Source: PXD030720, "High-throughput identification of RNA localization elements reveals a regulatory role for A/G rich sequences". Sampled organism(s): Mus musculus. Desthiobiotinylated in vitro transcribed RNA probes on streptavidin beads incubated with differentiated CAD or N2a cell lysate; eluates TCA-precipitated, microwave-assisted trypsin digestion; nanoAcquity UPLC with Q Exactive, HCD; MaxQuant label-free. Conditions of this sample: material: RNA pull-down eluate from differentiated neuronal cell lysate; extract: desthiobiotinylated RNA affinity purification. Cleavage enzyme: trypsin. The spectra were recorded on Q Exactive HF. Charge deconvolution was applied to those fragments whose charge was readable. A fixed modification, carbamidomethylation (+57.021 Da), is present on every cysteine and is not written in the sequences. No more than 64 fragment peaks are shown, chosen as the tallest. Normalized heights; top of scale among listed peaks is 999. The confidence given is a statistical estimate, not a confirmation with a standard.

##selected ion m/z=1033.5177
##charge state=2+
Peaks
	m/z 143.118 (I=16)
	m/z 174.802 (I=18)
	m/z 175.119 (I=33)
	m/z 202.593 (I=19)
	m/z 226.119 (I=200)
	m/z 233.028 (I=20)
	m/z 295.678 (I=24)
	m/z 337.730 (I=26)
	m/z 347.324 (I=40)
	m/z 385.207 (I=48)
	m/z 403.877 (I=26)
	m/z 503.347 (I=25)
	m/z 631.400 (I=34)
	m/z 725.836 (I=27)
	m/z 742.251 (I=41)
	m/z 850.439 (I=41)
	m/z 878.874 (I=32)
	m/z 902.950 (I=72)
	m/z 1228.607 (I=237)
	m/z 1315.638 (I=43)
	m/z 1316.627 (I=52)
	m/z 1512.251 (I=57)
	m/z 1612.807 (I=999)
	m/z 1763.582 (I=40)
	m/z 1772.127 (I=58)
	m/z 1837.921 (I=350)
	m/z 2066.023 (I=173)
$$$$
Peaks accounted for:
* 175.119 = y1
* 1228.607 = y11
* 1315.638 = y12
* 1612.807 = y15
* 1837.921 = y17
* 2066.023 = precursor
* 226.119 = PQ internal
* 385.207 = PSLS internal
First choice: DLPQPSLSPASLHSQGFER
Posterior probability: 90%
Alternatives: none found
Formula: C90H140N26O30
Calculated mass: 2065.0229 Da
Mass error: -1.0 ppm
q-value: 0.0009
Taxon: Mus musculus